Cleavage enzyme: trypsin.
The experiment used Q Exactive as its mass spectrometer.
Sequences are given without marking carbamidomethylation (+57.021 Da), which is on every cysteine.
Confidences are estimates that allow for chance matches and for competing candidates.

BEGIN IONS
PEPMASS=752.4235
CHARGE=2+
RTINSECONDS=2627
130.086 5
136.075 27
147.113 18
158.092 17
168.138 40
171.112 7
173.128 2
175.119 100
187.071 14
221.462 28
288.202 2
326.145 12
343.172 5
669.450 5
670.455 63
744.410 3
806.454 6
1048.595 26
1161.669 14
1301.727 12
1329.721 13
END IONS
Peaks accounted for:
- imm Y, 136.075
- y1-17, 158.092
- y1, 175.119
- b2, 187.071
- y2, 288.202
- b3-17, 326.145
- b3, 343.172
- y6, 806.454
- y8, 1048.595
- y9, 1161.669
- a11, 1301.727
- b11, 1329.721
Candidate: GERINKYNQLLR (prob. 0.99)
Elemental formula: C65H110N22O19
Mass error: +0.5 ppm
Intensity explained: 59%
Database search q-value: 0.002
Observed mass: 1502.832 Da